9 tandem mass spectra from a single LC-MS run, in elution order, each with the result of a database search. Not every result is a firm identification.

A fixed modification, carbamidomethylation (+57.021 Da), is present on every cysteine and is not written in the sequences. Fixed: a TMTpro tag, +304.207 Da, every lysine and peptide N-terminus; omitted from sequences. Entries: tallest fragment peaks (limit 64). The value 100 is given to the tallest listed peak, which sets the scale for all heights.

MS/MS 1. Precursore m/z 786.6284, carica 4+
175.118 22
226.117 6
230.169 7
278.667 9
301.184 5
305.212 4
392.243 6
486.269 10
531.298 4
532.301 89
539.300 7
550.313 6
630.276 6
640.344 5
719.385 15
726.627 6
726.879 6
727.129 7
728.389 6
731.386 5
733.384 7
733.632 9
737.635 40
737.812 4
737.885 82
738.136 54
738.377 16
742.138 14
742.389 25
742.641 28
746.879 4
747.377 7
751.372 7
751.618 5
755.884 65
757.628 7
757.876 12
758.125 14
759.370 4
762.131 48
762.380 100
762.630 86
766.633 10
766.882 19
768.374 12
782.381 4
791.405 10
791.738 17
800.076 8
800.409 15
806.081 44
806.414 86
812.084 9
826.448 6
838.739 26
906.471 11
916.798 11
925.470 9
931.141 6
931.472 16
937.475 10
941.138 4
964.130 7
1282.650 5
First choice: SGT[Phospho]PPRQGSITS[Phospho]PQANEQSVTPQRR
Match probability: 65%
Next best: SGT[Phospho]PPRQGS[Phospho]ITSPQANEQSVTPQRR 20%
Observed mass: 3142.484 Da
Fragment ions (best match): y(1) at 175.118 | y(4)^2 at 278.667 | whole tag at 305.212 | b(1) at 392.243 | y(8)^2 at 486.269 | b(3)-H3PO4 at 532.301 | y(4)-NH3 at 539.300 | b(3) at 630.276 | y(5)-NH3 at 640.344 | y(13)-H2O^2 at 746.879 | y(13)-NH3^2 at 747.377 | y(13)^2 at 755.884 | parent-H3PO4^4 at 762.131 | parent-H3PO4^4 iso1 at 762.380 | parent-H3PO4^4 iso2 at 762.630 | b(12)-H3PO4^2 at 768.374 | y(7)-NH3 at 826.448 | y(22)^3 at 838.739

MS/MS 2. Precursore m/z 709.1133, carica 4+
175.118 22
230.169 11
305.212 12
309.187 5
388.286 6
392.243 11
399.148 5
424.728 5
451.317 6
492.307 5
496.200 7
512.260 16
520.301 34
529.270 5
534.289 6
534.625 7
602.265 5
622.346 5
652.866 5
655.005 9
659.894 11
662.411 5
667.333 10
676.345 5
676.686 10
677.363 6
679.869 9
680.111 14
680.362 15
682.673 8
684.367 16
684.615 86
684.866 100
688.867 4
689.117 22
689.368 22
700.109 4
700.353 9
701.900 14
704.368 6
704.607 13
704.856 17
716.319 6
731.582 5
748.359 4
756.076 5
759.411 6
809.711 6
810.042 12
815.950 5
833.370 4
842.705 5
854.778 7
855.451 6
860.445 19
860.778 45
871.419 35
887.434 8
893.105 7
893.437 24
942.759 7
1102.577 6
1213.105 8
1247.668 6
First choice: SRS[Phospho]GSSQELDVKPSASPQER
Match probability: 60%
Next best: SRSGSS[Phospho]QELDVKPSASPQER 15%; SRSGS[Phospho]SQELDVKPSASPQER 10%
From protein: Serine/arginine repetitive matrix protein 2 (SRRM2, Q9UQ35); Observed mass: 2832.424 Da
Fragment ions (best match): y(1) at 175.118 | whole tag at 305.212 | b(3)-H3PO4^2 at 309.187 | b(1) at 392.243 | b(6)-H3PO4^2 at 424.728 | y(4) at 529.270 | b(8)^2 at 602.265 | b(12)^3 at 655.005 | b(10)-H3PO4^2 at 667.333 | parent-H3PO4^4 at 684.615 | parent-H3PO4^4 iso1 at 684.866 | y(10)^2 at 701.900 | parent-H2O^4 at 704.607 | parent-NH3^4 at 704.856 | b(10)^2 at 716.319 | y(11)^2 at 759.411 | y(12)^2 at 815.950 | y(8) at 871.419

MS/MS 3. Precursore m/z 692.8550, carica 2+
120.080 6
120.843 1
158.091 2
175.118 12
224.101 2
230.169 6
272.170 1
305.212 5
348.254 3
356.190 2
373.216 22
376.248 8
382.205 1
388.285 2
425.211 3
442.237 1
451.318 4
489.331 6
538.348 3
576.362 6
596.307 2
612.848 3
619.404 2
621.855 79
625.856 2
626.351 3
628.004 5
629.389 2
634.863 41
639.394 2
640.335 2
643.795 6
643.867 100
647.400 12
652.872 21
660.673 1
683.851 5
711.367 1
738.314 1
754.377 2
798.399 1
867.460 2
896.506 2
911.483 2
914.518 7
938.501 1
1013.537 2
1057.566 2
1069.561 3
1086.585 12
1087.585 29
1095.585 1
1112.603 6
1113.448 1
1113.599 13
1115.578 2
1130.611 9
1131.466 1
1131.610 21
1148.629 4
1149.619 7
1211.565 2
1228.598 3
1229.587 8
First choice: AISAPTS[Phospho]PTR
Match probability: 95%
Modifications: phosphorylation on S7; Chemical formula: C50[13C]7H99N14[15N]2O21P; Error: -9.3 ppm; Intensity explained: 38%; Observed mass: 1383.695 Da; Order taken from the database: P5-S7, P8-T9
Fragment ions: y(1)-NH3 at 158.091 | y(1) at 175.118 | whole tag at 305.212 | a(1) at 348.254 | y(3)-NH3 at 356.190 | y(3) at 373.216 | b(1) at 376.248 | y(4)-H3PO4 at 442.237 | b(2) at 489.331 | b(3) at 576.362 | a(4) at 619.404 | b(4)-H2O at 629.389 | y(6)-H3PO4 at 640.335 | parent-H3PO4^2 at 643.867 | b(4) at 647.400 | parent-H2O^2 at 683.851 | y(7)-H3PO4 at 711.367 | y(6) at 738.314 | y(8)-H3PO4 at 798.399 | y(9)-H3PO4 at 911.483 | b(7)-H3PO4 at 914.518

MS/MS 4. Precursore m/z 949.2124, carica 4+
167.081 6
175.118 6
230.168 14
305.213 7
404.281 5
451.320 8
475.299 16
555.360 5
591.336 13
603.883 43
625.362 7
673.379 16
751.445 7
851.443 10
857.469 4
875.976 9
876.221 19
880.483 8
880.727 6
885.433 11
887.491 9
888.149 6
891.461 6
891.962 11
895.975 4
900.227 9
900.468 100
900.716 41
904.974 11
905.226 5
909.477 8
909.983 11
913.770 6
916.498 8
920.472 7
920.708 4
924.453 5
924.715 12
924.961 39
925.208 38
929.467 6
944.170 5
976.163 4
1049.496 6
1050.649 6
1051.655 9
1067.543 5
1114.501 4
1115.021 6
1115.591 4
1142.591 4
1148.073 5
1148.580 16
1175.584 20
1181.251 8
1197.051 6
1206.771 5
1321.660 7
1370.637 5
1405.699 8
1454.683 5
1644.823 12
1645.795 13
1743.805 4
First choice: TGQPAQPAPSAQQPPRPPAS[Phospho]PDEPSVAASSVGSSR
Match probability: 25%
Next best: TGQPAQPAPSAQQPPRPPASPDEPS[Phospho]VAASSVGSSR 20%; TGQPAQPAPS[Phospho]AQQPPRPPASPDEPSVAASSVGSSR 5%
Observed mass: 3792.820 Da
Fragment ions (best match): y(1) at 175.118 | whole tag at 305.213 | b(3) at 591.336 | b(6) at 887.491 | y(27)^3 at 913.770 | y(10) at 920.472 | parent-H3PO4^4 at 924.715 | parent-H3PO4^4 iso1 at 924.961 | parent-H3PO4^4 iso2 at 925.208 | y(22)^2 at 1114.501 | y(34)-H3PO4^2 at 1645.795

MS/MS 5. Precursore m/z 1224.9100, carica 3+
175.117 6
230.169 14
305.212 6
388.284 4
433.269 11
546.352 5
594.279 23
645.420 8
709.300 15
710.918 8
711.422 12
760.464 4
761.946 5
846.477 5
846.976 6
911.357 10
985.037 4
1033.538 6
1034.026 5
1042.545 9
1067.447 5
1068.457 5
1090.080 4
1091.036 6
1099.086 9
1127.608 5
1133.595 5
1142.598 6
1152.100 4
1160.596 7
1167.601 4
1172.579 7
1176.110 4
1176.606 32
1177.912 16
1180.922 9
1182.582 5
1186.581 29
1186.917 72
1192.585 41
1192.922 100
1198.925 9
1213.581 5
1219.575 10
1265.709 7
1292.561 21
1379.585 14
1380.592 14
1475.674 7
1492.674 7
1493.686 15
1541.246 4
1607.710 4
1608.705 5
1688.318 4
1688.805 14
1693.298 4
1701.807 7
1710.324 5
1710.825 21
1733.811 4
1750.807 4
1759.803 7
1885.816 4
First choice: QLVNNKDTTS[Phospho]FEDISPQGVSDDSSTGSR
Match probability: 55%
Next best: QLVNNKDT[Phospho]TSFEDISPQGVSDDSSTGSR 20%; QLVNNKDTT[Phospho]SFEDISPQGVSDDSSTGSR 20%
From protein: Girdin (CCDC88A, Q3V6T2); Observed mass: 3671.708 Da
Fragment ions (best match): y(1) at 175.117 | whole tag at 305.212 | b(1) at 433.269 | b(2) at 546.352 | y(6) at 594.279 | b(3) at 645.420 | y(7) at 709.300 | b(7)^2 at 710.918 | b(7)^2 iso1 at 711.422 | b(10)-H3PO4^2 at 846.477 | b(10)-H3PO4^2 iso1 at 846.976 | y(9) at 911.357 | y(11) at 1067.447 | y(11) iso1 at 1068.457 | b(13)^2 at 1091.036 | b(15)-NH3^2 at 1182.582 | y(13) at 1292.561 | y(14) at 1379.585 | y(14) iso1 at 1380.592 | y(15) at 1492.674 | y(16) at 1607.710 | y(16) iso1 at 1608.705

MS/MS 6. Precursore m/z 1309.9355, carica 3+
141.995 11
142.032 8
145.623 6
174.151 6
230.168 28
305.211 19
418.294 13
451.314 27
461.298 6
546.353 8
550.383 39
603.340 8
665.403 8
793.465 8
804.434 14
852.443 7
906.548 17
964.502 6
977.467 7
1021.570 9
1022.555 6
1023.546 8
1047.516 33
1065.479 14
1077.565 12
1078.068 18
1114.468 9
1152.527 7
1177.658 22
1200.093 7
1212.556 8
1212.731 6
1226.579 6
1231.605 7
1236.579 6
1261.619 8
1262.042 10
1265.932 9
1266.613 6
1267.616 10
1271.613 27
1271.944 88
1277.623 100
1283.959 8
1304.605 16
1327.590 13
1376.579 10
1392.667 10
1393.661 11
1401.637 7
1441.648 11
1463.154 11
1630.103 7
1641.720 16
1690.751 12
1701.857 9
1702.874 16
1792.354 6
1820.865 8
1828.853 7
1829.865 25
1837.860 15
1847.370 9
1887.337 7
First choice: LQEEQDGGS[Phospho]SDEDRAGPAPPGASDGVDIQDVK
Match probability: 45%
Next best: LQEEQDGGSS[Phospho]DEDRAGPAPPGASDGVDIQDVK 35%; LQEEQDGGSSDEDRAGPAPPGAS[Phospho]DGVDIQDVK 5%
From protein: Probable ATP-dependent RNA helicase DHX34 (DHX34, Q14147); Observed mass: 3926.785 Da
Fragment ions (best match): whole tag at 305.211 | b(1) at 418.294 | y(1) at 451.314 | b(2) at 546.353 | y(2) at 550.383 | y(3) at 665.403 | y(4) at 793.465 | b(4) at 804.434 | y(5) at 906.548 | y(6) at 1021.570 | b(6) at 1047.516 | y(19)^2 at 1077.565 | y(19)^2 iso1 at 1078.068 | y(8) at 1177.658

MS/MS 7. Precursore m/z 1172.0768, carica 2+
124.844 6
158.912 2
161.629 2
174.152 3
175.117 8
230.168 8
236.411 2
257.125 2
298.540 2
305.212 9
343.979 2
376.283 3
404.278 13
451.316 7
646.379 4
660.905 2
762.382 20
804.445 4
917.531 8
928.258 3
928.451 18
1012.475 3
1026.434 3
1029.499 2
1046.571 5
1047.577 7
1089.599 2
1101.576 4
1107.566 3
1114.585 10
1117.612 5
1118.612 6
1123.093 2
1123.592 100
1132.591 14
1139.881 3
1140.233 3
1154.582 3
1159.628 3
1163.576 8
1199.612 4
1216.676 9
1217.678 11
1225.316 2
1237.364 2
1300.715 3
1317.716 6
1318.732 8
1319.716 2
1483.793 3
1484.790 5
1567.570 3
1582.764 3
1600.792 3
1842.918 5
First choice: VNQSALEAVTPS[Phospho]PSFQQR
Match probability: 99%
Modifications: phosphorylation on S12; Chemical formula: C92[13C]7H161N26[15N]2O35P; Error: -8.6 ppm; Intensity explained: 40%; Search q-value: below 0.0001; Observed mass: 2342.139 Da; Order taken from the database: N2-Q3, S4-A5, P11-S12, P13-Q17
Fragment ions: y(1) at 175.117 | whole tag at 305.212 | a(1) at 376.283 | b(1) at 404.278 | b(3) at 646.379 | y(6) at 762.382 | b(5) at 804.445 | b(6) at 917.531 | y(8)-H3PO4 at 928.451 | y(8) at 1026.434 | y(9)-H3PO4 at 1029.499 | b(7) at 1046.571 | b(7) iso1 at 1047.577 | b(8) at 1117.612 | b(8) iso1 at 1118.612 | parent-H3PO4^2 at 1123.093 | y(11)-H3PO4 at 1199.612 | b(9) at 1216.676 | b(9) iso1 at 1217.678 | b(10) at 1317.716 | b(12)-H3PO4 at 1483.793 | b(12)-H3PO4 iso1 at 1484.790

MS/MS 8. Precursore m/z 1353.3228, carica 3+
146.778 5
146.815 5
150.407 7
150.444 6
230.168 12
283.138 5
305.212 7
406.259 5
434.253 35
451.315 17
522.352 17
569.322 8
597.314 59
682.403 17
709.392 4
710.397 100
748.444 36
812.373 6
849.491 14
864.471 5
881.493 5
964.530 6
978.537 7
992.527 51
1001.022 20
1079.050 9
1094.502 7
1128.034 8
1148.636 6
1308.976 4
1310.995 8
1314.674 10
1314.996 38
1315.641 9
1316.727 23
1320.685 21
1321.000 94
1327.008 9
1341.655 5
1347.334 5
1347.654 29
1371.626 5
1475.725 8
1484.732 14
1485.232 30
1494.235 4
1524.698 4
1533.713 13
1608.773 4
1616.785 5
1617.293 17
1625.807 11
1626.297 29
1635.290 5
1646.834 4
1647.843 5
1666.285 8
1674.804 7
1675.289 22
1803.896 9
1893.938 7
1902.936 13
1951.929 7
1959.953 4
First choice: EYIPGQPPLSQSSDSS[Phospho]PTRNSEPAGLETPEAK
Match probability: 85%
Next best: EYIPGQPPLSQSSDS[Phospho]SPTRNSEPAGLETPEAK 10%
Modifications: phosphorylation on S16; Chemical formula: C159[13C]14H276N41[15N]4O64P; Error: -8.6 ppm; Intensity explained: 62%; From protein: Bifunctional glutamate/proline--tRNA ligase (EPRS1, P07814); Observed mass: 4056.947 Da; Order taken from the database: P4-G5, P7-D14, S15-S16, P17-R19, N20-E22, P23-A24, G25-L26, P29-E30
Fragment ions (best match): PGQ internal at 283.138 | whole tag at 305.212 | a(1) at 406.259 | b(1) at 434.253 | y(1) at 451.315 | y(2) at 522.352 | a(2) at 569.322 | b(2) at 597.314 | a(3) at 682.403 | b(3) at 710.397 | y(4) at 748.444 | y(5) at 849.491 | b(5) at 864.471 | a(6) at 964.530 | y(6) at 978.537 | b(6) at 992.527 | y(16)^2 at 1001.022 | y(18)-H3PO4^2 at 1079.050 | y(18)^2 at 1128.034 | y(8) at 1148.636 | y(10) at 1316.727 | parent-NH3^3 at 1347.654 | b(22)^2 at 1371.626 | y(26)-H3PO4^2 at 1484.732 | y(26)-H3PO4^2 iso1 at 1485.232 | y(26)^2 at 1533.713 | y(29)-H3PO4^2 at 1625.807 | y(29)-H3PO4^2 iso1 at 1626.297 | y(13) at 1646.834 | y(13) iso1 at 1647.843 | b(14) at 1803.896 | b(16)-H3PO4 at 1959.953

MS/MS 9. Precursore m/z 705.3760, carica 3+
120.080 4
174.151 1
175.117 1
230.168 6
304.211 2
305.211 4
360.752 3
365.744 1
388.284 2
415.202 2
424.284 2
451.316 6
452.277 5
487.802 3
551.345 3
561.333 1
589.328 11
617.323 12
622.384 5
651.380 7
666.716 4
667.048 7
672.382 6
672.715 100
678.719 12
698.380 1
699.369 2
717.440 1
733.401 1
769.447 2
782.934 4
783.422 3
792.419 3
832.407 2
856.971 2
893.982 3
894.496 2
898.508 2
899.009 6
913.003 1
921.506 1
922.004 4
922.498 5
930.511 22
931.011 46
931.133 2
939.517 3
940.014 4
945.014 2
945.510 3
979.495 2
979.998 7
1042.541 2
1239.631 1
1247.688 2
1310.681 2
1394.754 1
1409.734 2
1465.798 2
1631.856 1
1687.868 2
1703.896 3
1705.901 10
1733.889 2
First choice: FVAFSGEGQS[Phospho]LRK
Match probability: 98%
Modifications: phosphorylation on S10; Chemical formula: C80[13C]14H151N20[15N]4O28P; Error: -7.4 ppm; Intensity explained: 42%; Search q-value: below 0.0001; From protein: Ubiquitin recognition factor in ER-associated degradation protein 1 (UFD1, Q92890); Observed mass: 2113.106 Da; Order taken from the database: S5-E7, G8-S10
Fragment ions: imm. F at 120.080 | y(2)^2 at 304.211 | whole tag at 305.211 | y(3)^2 at 360.752 | a(1) at 424.284 | y(1) at 451.316 | b(1) at 452.277 | y(6)-H3PO4^2 at 487.802 | b(2) at 551.345 | b(3) at 622.384 | parent-H3PO4^3 at 672.715 | parent-H2O^3 at 699.369 | y(11)-H3PO4^2 at 733.401 | b(4) at 769.447 | y(12)-H3PO4^2 at 782.934 | b(12)-H3PO4^2 at 783.422 | b(12)^2 at 832.407 | b(7) at 1042.541 | y(9)-H3PO4 at 1247.688 | y(10)-H3PO4 at 1394.754 | b(11)-H3PO4 at 1409.734 | y(11)-H3PO4 at 1465.798

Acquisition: The study covers Homo sapiens and Bos taurus. The sample: strain: Expi293; material: cell line tryptic peptides; treatment: pooled quench conditions; extract: phosphopeptide enriched (Zr IMAC); pooled channels: Tris, hydroxylamine, methylamine quench. Digestion: trypsin. Recorded with HCD fragmentation (instrument: Orbitrap Ascend).